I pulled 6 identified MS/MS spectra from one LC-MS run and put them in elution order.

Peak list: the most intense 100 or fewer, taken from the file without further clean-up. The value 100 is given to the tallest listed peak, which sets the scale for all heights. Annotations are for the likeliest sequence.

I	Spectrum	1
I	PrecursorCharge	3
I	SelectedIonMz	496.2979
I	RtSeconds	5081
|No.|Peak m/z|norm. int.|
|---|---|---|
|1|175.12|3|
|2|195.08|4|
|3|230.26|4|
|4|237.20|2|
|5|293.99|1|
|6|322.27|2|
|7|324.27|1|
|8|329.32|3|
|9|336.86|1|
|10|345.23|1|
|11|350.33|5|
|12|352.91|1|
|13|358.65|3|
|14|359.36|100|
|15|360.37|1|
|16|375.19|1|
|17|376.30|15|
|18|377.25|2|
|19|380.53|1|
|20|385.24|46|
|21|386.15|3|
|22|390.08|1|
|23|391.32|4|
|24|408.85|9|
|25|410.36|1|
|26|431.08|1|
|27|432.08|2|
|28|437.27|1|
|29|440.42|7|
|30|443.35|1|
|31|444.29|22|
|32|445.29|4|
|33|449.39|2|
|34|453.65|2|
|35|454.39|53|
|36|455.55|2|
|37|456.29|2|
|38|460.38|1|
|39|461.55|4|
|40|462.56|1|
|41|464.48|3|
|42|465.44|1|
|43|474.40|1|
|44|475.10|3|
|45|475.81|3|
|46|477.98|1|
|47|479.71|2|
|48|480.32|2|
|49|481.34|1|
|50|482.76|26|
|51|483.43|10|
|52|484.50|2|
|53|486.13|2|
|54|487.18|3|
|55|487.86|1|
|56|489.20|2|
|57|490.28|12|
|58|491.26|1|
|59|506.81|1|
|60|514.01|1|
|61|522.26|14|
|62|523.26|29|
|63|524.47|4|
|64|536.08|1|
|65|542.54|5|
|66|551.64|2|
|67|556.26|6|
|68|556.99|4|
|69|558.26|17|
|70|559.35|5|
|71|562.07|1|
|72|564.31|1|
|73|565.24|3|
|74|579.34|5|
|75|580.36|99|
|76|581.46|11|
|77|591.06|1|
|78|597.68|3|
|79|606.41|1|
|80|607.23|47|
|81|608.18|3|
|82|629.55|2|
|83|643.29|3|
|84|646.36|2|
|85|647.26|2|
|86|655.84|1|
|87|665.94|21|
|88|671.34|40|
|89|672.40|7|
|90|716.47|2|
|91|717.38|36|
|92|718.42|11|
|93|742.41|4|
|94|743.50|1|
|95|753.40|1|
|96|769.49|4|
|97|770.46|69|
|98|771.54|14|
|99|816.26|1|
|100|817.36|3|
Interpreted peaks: b(1) at 329.32, y(4)++ at 359.36, y(1) at 376.30, y(1) isotope at 377.25, y(5)++ at 408.85, b(2) at 444.29, b(6)++ at 454.39, b(7)++ at 482.76, p-H2O+++ at 490.28, y(7)++ at 522.26, y(2) at 523.26, b(8)++ at 556.26, b(3) at 558.26, b(3) isotope at 559.35, y(3) at 580.36, y(3) isotope at 581.46, b(4) at 671.34, b(4) isotope at 672.40, y(4) at 717.38, y(4) isotope at 718.42, b(5) at 770.46, b(5) isotope at 771.54
Sequence: (tmt)-VN(deam)NIVHGFK(tmt)
Match confidence: confident, 98%
PTMs: a TMT 6/10/11-plex tag on the N-terminus, deamidation on N2 and a TMT 6/10/11-plex tag on K9

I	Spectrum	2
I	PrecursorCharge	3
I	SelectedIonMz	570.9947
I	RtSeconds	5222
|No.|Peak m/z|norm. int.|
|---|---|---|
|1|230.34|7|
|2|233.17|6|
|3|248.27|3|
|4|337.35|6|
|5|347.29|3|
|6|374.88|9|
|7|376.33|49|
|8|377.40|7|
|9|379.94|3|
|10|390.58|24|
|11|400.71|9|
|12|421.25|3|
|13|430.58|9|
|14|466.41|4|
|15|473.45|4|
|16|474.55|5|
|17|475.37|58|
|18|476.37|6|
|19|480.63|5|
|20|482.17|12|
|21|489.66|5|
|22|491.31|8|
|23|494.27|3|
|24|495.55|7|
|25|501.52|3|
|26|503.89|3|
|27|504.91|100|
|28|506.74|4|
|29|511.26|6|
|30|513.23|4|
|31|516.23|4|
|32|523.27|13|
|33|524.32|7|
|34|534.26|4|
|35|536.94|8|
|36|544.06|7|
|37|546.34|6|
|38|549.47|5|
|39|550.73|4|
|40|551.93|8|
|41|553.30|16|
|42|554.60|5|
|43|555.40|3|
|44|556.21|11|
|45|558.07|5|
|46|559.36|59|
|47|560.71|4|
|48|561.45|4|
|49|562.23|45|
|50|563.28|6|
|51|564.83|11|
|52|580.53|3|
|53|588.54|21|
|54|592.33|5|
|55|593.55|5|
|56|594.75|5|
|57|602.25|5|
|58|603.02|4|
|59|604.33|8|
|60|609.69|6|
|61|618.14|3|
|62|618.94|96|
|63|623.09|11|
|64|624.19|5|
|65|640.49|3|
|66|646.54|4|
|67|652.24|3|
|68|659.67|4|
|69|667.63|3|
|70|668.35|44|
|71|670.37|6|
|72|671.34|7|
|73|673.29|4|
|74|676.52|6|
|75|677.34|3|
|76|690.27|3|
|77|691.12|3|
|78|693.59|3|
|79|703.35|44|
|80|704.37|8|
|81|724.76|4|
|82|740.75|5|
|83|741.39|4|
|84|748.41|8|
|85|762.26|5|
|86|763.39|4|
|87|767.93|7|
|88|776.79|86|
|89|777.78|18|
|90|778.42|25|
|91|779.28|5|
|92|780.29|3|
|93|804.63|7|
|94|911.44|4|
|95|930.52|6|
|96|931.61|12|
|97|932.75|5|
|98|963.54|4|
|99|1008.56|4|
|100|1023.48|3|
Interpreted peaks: y(4)++ at 374.88, y(1) at 376.33, y(1) isotope at 377.40, b(5)++ at 400.71, y(2) at 475.37, y(2) isotope at 476.37, b(6)++ at 482.17, y(6)++ at 504.91, b(7)-H2O++ at 553.30, b(7)++ at 562.23, y(3) at 588.54, b(3) at 604.33, b(8)++ at 618.94, b(9)++ at 668.35, b(4) at 703.35, b(4) isotope at 704.37, y(4) at 748.41, b(6) at 963.54, y(6) at 1008.56
Sequence: K(tmt)MDVPYC(cam)IVK(tmt)
Match confidence: probable, 95%
PTMs: a TMT 6/10/11-plex tag on K1, carbamidomethylation on C7 and a TMT 6/10/11-plex tag on K10

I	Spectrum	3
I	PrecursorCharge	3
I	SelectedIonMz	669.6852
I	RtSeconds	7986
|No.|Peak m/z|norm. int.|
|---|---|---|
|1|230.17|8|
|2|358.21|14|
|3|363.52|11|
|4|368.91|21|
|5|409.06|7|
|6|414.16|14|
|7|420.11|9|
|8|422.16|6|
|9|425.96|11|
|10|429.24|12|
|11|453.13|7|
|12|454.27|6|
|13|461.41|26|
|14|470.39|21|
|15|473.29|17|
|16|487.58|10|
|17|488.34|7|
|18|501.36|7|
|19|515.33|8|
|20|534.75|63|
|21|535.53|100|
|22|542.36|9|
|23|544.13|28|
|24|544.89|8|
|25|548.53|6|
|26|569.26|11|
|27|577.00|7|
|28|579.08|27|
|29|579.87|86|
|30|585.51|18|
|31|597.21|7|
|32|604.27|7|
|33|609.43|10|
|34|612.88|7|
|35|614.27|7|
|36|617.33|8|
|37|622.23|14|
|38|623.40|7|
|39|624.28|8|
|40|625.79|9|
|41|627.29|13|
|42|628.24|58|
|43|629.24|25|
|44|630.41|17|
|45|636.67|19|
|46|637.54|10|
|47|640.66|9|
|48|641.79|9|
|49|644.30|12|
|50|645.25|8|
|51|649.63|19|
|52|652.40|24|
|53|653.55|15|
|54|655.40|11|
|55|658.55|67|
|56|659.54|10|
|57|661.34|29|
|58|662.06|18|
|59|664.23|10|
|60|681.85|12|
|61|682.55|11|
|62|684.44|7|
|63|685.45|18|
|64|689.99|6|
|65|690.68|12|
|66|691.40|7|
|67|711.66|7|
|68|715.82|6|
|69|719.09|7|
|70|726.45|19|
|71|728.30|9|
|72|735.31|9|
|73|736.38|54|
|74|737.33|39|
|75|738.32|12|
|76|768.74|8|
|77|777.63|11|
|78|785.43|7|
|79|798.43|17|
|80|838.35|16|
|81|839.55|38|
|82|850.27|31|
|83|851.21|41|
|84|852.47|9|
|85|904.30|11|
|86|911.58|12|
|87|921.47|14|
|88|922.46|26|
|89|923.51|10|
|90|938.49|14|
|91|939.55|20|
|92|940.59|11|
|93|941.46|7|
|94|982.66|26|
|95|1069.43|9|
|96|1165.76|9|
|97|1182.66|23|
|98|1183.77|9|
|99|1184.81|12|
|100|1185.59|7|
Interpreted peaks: y(3) at 453.13, y(8)++ at 461.41, b(3) at 515.33, y(9)++ at 534.75, y(10)++ at 585.51, y(5)-NH3 at 622.23, y(5)-NH3 isotope at 623.40, b(4) at 628.24, b(4) isotope at 629.24, y(11)++ at 641.79, y(12)++ at 690.68, y(6) at 736.38, b(6) at 838.35, y(7) at 850.27, y(8) or b(7)-H2O at 921.47, b(7)-NH3 at 922.46, b(7)-NH3 isotope at 923.51, b(7) at 939.55, b(7) isotope at 940.59
Sequence: (tmt)-Q(deam)GVLPLTFANPADYDR
Match confidence: probable, 90%
PTMs: a TMT 6/10/11-plex tag on the N-terminus and deamidation on Q1

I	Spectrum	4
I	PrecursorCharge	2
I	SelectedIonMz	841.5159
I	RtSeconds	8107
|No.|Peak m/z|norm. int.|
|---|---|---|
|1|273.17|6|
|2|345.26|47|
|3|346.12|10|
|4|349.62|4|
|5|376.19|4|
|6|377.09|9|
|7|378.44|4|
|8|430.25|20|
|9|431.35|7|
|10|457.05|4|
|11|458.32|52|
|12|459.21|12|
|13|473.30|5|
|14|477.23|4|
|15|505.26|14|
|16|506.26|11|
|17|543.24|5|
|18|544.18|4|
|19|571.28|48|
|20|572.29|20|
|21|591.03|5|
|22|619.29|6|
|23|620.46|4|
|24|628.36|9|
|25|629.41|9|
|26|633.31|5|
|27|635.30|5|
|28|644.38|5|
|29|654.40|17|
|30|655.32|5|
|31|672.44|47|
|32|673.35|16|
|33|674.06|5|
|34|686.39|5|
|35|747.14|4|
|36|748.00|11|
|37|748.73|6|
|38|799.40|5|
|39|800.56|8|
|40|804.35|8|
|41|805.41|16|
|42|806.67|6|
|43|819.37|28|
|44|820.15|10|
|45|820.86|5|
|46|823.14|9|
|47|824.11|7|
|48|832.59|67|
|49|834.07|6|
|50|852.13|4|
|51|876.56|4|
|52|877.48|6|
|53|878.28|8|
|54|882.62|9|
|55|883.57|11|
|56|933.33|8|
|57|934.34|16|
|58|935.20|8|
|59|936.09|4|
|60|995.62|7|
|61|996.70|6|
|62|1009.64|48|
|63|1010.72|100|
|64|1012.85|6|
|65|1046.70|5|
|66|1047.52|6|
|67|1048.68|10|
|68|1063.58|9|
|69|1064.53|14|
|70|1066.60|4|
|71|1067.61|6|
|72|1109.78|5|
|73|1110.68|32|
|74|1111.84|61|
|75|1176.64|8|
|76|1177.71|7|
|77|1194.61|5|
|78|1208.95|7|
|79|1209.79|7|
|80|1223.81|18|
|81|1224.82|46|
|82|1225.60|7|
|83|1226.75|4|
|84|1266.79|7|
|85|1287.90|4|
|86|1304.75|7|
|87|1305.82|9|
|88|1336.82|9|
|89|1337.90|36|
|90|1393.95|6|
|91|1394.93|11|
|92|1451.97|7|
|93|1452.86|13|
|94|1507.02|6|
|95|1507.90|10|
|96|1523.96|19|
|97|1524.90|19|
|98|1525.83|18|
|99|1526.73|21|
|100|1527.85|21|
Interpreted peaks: b(1) at 345.26, a(2) at 430.25, b(2) at 458.32, b(2) isotope at 459.21, y(4) at 473.30, y(9)++ at 505.26, b(3) at 571.28, a(4) at 644.38, b(4)-H2O at 654.40, b(4)-H2O isotope at 655.32, b(4) at 672.44, b(4) isotope at 673.35, y(6) at 686.39, b(6) at 882.62, b(7) at 995.62, y(9) at 1009.64, b(8) at 1109.78, y(10) at 1110.68, y(11) at 1223.81, y(12) at 1336.82, b(11) at 1393.95, b(12) at 1507.02
Sequence: (tmt)-DIITPIINVGQLR as its M+1 isotope
Match confidence: confident, 99%
PTMs: a TMT 6/10/11-plex tag on the N-terminus

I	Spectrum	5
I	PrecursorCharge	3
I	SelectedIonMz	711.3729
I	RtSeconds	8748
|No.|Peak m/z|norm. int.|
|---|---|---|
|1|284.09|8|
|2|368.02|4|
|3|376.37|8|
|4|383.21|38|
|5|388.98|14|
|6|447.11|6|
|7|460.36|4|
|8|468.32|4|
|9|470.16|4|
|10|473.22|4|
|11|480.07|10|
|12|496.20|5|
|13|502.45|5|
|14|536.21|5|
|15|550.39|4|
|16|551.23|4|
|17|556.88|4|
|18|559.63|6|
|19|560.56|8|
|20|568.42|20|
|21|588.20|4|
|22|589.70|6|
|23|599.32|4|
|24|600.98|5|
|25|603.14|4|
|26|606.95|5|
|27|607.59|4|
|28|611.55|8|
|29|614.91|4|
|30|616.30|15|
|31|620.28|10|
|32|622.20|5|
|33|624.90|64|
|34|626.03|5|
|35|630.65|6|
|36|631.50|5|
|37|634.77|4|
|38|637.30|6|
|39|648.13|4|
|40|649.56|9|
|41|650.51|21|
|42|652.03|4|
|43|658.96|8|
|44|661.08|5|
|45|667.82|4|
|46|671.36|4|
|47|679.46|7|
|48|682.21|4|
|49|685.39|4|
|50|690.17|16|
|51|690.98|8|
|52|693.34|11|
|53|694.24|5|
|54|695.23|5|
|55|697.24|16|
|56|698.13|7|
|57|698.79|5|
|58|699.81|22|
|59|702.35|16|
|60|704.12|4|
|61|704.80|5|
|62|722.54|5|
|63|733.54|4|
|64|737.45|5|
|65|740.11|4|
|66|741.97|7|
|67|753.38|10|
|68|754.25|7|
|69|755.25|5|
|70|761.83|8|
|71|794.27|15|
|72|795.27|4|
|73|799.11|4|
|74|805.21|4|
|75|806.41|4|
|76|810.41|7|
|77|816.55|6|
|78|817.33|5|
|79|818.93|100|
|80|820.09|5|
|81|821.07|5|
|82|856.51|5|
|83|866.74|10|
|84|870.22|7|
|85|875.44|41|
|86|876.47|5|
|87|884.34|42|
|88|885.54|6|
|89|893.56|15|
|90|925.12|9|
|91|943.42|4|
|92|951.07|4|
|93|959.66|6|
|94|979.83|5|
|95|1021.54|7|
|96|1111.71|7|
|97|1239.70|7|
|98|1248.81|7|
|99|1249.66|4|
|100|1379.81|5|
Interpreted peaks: y(2) at 284.09, y(3) at 383.21, y(4) at 496.20, b(3) at 551.23, b(9)++ at 568.42, b(10)-H2O++ or b(10)-NH3++ at 616.30, y(10)++ at 620.28, b(10)++ at 624.90, b(4) at 650.51, b(11)++ or y(12)-NH3++ at 690.17, b(5) at 737.45, y(13)++ at 741.97, y(6) at 753.38, b(6) at 794.27, b(6) isotope at 795.27, b(13)++ at 818.93, b(14)-H2O++ at 866.74, b(14)++ at 875.44, y(7) at 884.34, y(7) isotope at 885.54, b(7) at 893.56, b(15)++ at 925.12, b(8) at 1021.54, y(10) at 1239.70, b(11) at 1379.81
Sequence: (tmt)-AYSVSGVQNIMQELVQH
Match confidence: confident, 99%
PTMs: a TMT 6/10/11-plex tag on the N-terminus

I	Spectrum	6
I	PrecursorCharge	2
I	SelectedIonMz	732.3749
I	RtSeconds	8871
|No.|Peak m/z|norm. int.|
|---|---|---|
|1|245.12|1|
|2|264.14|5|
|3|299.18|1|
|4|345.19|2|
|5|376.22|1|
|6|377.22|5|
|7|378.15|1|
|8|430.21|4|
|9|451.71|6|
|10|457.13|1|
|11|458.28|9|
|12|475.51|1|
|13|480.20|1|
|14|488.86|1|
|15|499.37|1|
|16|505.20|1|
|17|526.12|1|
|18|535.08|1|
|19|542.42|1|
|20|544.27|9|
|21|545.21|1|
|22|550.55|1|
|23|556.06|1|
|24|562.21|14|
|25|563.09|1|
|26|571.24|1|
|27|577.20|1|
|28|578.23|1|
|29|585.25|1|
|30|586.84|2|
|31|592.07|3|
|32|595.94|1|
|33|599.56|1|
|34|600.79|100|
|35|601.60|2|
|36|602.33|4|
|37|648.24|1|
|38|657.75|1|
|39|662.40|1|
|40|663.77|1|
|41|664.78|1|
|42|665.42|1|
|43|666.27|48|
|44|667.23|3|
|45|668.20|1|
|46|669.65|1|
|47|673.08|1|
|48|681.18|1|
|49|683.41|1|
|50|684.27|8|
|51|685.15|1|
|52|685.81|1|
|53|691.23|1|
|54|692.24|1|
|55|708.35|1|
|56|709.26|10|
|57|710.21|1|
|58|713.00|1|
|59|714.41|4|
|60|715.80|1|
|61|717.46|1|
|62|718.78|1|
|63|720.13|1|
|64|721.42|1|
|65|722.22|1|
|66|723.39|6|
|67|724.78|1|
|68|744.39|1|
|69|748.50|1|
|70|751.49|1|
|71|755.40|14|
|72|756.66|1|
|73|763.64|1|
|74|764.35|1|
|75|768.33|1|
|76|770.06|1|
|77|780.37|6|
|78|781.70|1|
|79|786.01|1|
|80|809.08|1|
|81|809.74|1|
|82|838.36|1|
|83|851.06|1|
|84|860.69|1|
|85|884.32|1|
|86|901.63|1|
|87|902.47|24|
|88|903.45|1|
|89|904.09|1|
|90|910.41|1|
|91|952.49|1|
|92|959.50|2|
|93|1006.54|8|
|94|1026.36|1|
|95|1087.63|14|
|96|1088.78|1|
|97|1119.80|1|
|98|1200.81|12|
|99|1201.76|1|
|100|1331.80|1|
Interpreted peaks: y(2) at 264.14, y(3) at 377.22, y(3) isotope at 378.15, a(2) at 430.21, b(2) at 458.28, y(5)-H2O at 544.27, y(5) at 562.21, y(5) isotope at 563.09, b(4)-H2O at 666.27, b(4)-H2O isotope at 667.23, b(4) at 684.27, b(4) isotope at 685.15, y(6) at 709.26, y(6) isotope at 710.21, p-H2O++ at 723.39, b(5) at 755.40, y(7) at 780.37, b(6) at 902.47, b(6) isotope at 903.45, y(9) at 1006.54, b(8) at 1087.63, b(8) isotope at 1088.78, b(9) at 1200.81, b(9) isotope at 1201.76
Sequence: (tmt)-DLPEAFGQLMN
Match confidence: confident, 99%
PTMs: a TMT 6/10/11-plex tag on the N-terminus

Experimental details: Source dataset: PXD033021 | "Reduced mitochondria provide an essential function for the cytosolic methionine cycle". Taxonomy: Paratrimastix pyriformis. Recorded for this sample: material: cells; tmt channels: differential centrifugation subcellular fractions (LOPIT). Digested with trypsin. Spectra were acquired by CID fragmentation; the instrument was Orbitrap Fusion. Fragments were measured at unit resolution, so match them within 0.5 m/z.